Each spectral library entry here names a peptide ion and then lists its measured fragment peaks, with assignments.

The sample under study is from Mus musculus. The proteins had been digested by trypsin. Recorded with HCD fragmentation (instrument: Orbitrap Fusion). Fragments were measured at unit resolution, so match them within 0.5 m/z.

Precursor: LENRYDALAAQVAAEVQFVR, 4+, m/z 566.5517
120.24 | 188 (F immonium); 129.05 | 170; 136.10 | 155 (Y immonium); 143.11 | 252; 175.12 | 301 (y_1); 185.15 | 238
200.14 | 386; 201.12 | 385; 215.13 | 140 (a_2); 228.19 | 126; 271.15 | 145; 274.18 | 238 (y_2)
300.17 | 82; 324.70 | 83 (y_5^2+); 325.30 | 83; 370.18 | 85; 371.22 | 71; 373.30 | 73
416.25 | 163; 421.28 | 435 (y_3); 467.48 | 216; 474.16 | 202; 474.92 | 168; 488.47 | 440 (b_8^2+)
523.96 | 899 (b_9^2+); 549.35 | 848 (y_4); 550.36 | 381 (y_4 iso1); 559.41 | 476 (b_10^2+); 623.48 | 677 (b_11^2+); 624.52 | 173
648.42 | 708 (y_5); 649.38 | 301 (y_5 iso1); 672.94 | 418 (b_12^2+); 673.70 | 114; 708.52 | 250 (b_13^2+); 709.42 | 191
744.06 | 344 (b_14^2+); 777.42 | 606 (y_6); 778.49 | 305 (y_6 iso1); 791.40 | 146 (b_6); 848.48 | 999 (y_7); 849.48 | 582 (y_7 iso1)
850.48 | 162; 862.46 | 490 (b_7); 863.36 | 265 (b_7 iso1); 864.46 | 90; 919.53 | 568 (y_8); 920.55 | 303 (y_8 iso1)
933.47 | 196; 934.45 | 127; 975.46 | 374 (b_8); 976.51 | 222 (b_8 iso1); 1004.44 | 110; 1018.56 | 171 (y_9)
1019.55 | 129 (y_9 iso1); 1046.55 | 396 (b_9); 1047.48 | 203 (b_9 iso1); 1048.50 | 109; 1117.62 | 218 (b_10); 1118.54 | 154 (b_10 iso1)
1119.51 | 61; 1132.65 | 46; 1245.66 | 152 (b_11); 1246.65 | 133 (b_11 iso1)
Confidence: 0.99